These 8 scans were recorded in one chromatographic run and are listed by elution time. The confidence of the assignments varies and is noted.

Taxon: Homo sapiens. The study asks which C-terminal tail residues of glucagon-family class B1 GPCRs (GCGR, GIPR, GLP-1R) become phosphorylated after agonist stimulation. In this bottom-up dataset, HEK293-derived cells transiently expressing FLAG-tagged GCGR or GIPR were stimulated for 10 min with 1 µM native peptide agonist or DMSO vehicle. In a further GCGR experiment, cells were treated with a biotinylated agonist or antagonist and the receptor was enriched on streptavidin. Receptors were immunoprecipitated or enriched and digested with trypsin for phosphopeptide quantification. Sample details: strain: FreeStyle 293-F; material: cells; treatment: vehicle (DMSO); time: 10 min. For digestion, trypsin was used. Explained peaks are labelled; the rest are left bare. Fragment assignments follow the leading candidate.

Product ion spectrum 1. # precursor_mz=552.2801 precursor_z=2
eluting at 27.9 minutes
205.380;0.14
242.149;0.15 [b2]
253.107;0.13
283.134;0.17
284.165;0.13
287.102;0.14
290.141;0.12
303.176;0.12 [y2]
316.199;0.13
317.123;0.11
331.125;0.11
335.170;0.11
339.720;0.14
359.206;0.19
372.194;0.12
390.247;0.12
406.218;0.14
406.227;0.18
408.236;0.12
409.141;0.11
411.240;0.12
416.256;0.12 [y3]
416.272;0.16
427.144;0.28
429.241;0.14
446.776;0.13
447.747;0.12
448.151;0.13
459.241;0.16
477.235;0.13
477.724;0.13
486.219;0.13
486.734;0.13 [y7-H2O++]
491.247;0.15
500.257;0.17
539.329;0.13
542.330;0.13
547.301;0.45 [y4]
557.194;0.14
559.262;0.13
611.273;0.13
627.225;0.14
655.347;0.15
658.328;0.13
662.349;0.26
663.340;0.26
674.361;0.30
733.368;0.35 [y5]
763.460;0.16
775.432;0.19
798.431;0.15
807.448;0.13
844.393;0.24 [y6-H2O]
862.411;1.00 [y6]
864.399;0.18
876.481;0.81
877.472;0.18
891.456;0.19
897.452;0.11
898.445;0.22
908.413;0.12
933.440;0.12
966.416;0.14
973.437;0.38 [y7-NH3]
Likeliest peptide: LQEE[+57.0215]MLQR
Estimated confidence: more likely than not, 70%

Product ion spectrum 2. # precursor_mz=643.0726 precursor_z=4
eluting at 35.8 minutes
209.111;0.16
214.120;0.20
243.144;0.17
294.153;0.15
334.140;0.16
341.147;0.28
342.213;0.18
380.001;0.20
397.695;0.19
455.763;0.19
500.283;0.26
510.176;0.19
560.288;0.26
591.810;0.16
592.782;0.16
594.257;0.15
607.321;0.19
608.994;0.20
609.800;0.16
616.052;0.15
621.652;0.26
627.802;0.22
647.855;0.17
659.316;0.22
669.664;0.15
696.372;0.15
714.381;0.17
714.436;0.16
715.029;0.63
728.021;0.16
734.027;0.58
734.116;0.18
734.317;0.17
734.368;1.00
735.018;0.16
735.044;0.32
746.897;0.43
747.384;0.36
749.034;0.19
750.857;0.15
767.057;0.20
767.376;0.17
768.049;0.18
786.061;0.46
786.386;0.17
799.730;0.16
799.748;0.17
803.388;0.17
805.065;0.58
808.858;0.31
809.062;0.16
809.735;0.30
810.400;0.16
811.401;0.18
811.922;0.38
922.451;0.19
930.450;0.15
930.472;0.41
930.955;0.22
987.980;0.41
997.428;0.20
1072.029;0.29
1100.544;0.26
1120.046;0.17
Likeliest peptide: unknown

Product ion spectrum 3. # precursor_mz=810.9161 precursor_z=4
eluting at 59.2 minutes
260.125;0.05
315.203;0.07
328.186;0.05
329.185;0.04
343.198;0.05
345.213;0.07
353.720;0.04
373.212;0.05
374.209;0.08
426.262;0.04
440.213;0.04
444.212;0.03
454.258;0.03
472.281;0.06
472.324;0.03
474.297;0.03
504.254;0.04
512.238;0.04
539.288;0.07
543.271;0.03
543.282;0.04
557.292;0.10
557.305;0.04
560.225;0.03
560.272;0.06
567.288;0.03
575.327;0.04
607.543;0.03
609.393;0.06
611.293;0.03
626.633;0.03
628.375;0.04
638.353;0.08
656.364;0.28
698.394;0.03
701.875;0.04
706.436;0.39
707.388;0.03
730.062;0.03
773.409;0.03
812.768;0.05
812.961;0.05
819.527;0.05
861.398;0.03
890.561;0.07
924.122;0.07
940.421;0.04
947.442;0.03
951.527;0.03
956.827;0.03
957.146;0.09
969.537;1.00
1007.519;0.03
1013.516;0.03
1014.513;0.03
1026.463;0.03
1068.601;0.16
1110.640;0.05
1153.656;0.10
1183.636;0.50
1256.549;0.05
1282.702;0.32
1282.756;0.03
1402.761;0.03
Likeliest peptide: unassigned

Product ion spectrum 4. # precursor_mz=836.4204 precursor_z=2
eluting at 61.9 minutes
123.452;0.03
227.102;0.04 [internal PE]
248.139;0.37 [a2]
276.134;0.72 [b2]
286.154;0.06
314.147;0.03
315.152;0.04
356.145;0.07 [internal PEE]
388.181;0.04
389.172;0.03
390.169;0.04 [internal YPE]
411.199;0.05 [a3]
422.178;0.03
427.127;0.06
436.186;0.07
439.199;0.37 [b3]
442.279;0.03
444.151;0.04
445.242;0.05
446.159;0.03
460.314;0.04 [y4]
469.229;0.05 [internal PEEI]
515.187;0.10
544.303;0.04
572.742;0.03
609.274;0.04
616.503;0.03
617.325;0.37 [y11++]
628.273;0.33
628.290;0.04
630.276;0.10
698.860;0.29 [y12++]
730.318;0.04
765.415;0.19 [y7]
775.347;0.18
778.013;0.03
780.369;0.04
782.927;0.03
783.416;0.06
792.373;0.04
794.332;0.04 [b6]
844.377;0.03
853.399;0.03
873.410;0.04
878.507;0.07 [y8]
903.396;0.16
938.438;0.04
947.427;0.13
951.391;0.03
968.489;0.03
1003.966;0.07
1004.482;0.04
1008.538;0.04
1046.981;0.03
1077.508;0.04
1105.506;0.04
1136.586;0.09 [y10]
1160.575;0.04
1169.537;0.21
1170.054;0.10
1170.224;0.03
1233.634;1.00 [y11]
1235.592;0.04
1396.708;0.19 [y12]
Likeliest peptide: [+57.0215]-AFYPEEISSMVLTK
Estimated confidence: about even, 40%

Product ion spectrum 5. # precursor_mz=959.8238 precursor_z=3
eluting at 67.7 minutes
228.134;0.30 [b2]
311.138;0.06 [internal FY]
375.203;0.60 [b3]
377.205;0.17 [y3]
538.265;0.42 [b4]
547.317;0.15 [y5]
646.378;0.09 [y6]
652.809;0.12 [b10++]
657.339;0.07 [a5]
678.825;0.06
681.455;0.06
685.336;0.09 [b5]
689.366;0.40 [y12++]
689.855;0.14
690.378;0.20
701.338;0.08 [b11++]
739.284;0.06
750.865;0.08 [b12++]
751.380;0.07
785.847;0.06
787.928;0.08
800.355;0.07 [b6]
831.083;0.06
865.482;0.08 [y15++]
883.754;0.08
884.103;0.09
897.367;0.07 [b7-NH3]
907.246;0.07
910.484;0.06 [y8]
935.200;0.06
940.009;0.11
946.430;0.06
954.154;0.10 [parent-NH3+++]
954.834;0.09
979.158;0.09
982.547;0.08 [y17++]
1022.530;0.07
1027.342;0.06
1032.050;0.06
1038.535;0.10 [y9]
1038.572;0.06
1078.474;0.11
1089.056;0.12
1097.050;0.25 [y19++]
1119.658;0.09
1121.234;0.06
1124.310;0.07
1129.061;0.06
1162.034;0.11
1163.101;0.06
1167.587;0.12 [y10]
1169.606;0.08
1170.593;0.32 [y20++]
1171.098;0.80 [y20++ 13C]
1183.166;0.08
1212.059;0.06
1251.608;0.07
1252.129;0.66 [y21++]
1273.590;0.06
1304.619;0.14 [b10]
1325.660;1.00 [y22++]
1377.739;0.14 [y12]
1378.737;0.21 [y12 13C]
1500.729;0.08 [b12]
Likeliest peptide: [+57.0215]-GLFYFDNSFRPVPLEQTYVGITEK
Estimated confidence: more likely than not, 75%

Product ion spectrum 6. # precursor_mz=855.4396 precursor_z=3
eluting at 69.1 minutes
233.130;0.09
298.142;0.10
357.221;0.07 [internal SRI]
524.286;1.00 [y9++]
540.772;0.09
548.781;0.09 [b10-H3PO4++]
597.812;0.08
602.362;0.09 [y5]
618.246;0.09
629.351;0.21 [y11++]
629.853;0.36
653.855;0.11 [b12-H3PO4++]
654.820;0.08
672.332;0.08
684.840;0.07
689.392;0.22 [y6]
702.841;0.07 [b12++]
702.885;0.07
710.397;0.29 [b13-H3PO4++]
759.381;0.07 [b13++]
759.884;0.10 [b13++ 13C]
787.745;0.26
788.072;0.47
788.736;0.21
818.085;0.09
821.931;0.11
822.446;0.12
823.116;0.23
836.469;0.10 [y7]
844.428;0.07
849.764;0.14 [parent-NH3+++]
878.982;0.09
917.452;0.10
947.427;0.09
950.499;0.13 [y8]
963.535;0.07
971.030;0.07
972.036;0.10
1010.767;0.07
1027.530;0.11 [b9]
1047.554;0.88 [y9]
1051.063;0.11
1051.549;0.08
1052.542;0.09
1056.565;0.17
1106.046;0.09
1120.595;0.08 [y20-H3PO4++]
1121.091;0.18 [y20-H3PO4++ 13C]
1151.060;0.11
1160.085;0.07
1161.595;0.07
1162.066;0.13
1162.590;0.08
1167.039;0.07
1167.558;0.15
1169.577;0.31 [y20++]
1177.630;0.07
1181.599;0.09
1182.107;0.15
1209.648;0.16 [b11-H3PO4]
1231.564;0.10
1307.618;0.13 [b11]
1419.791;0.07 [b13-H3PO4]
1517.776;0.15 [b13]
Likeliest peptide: LLEGEESRIS[+79.9663]LPLPNFSSLNLR
Estimated confidence: about even, 55%
Next best: LLEGEES[+79.9663]RISLPLPNFSSLNLR (less likely, 15%)
Same sequence; the site is what is uncertain.

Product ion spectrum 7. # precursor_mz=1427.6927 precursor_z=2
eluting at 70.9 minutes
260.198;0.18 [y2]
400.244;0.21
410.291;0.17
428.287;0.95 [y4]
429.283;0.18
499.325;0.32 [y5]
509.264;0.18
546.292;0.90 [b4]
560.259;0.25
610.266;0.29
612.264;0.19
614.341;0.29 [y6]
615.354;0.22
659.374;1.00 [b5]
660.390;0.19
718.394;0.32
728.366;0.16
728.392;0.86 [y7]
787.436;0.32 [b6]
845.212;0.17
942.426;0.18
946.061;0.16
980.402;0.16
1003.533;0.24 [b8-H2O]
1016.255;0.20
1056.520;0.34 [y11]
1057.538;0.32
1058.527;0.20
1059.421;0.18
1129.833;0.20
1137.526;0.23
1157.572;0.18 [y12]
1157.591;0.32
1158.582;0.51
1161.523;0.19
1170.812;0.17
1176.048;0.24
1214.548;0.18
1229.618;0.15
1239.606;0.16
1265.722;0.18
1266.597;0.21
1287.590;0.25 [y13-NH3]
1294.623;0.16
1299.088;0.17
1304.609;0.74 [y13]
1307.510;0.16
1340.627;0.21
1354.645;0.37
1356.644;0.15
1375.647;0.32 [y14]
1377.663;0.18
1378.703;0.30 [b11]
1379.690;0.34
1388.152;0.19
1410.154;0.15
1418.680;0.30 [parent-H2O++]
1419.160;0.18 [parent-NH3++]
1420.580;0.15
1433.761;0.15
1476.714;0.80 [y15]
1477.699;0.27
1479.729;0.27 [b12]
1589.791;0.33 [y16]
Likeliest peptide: [+57.0215]-IVEFLQSFDEITAM[+15.9949]TGDGVNDAPALK
Estimated confidence: more likely than not, 75%

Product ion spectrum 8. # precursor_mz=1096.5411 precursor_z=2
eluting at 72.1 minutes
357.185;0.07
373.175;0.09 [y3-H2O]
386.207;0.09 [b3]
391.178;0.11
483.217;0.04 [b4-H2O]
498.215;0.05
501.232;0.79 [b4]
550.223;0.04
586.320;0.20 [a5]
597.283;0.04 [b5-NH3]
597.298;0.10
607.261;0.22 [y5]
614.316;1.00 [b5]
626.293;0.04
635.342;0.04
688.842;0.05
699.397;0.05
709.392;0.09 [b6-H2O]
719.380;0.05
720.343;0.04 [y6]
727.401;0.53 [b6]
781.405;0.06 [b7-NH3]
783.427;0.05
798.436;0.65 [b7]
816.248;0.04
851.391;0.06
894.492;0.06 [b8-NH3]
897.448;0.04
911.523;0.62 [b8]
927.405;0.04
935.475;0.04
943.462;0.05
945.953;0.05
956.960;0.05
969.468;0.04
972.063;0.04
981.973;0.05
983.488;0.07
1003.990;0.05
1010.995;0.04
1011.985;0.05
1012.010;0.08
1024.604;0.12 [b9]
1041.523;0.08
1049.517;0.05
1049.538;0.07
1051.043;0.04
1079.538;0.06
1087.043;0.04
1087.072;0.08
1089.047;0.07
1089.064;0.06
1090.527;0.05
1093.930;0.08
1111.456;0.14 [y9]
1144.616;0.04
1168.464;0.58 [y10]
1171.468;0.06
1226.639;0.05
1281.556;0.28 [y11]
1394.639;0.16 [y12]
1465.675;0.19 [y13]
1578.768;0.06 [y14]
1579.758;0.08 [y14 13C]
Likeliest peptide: [+57.0215]-SLQDIIAILGM[+15.9949]DELSEEDK
Estimated confidence: more likely than not, 75%